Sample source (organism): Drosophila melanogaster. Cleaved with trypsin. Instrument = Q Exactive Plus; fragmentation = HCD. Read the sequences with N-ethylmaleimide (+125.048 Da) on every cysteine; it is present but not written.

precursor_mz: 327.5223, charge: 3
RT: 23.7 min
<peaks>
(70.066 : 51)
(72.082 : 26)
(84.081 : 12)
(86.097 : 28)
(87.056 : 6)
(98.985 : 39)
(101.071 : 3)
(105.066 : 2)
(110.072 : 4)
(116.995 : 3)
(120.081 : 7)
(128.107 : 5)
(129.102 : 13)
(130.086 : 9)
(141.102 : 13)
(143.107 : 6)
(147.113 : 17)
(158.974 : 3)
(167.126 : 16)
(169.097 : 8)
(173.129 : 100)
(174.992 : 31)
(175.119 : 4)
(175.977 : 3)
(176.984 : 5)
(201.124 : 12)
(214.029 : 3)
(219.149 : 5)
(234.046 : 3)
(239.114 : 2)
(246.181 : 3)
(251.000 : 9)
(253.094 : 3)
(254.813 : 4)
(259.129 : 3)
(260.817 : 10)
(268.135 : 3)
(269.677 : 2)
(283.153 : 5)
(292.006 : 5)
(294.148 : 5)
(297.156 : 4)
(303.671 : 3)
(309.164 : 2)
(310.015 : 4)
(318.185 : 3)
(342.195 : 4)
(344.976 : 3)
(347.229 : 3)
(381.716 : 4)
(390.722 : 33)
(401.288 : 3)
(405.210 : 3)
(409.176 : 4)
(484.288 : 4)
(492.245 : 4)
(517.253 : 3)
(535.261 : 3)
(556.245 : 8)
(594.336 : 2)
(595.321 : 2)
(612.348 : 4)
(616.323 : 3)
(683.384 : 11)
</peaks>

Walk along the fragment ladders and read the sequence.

Precursor record: m/z 327.5223 | charge 3+ | neutral mass 979.545 Da.

y ions read from the C-terminal end; the starting point is water plus a proton (19.018):
y1 147.113: +128.095 = K
y2 246.181: +99.068 = V
y3 347.229: +101.048 = T
y4 484.288: +137.059 = H
y5 612.348: +128.060 = Q
y6 683.384: +71.036 = A
Gap from the last y ion to MH+: 297.17 = an unread stretch

What the steps support is [gap 297.17]AQHTVK; they leave the rest open.

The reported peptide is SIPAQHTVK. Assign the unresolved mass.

Gap 297.17 -> SIP (297.169)
The peptide's calculated mass is 979.545 Da.

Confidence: confident
Fragment matches: 173.129 = a2+ | 70.066 = Imm-P | 390.722 = y7++ | 86.097 = Imm-L/I | 72.082 = Imm-V | 147.113 = y1+ | 129.102 = y1-H2O+ | 141.102 = PA-CO internal | 84.081 = Imm-K-NH3 | 201.124 = b2+ | 683.384 = y6+ | 260.817 = y7+++ | 130.086 = y1-NH3+ | 169.097 = PA internal | 381.716 = y7-H2O++ | 110.072 = Imm-H | 612.348 = y5+ | 484.288 = y4+ | 342.195 = y6++ | 297.156 = PAQ internal | 101.071 = Imm-Q | 246.181 = y2+ | 347.229 = y3+ | 616.323 = b6-H2O+ | 535.261 = PAQHT internal | 595.321 = y5-NH3+ | 239.114 = HT internal | 594.336 = y5-H2O+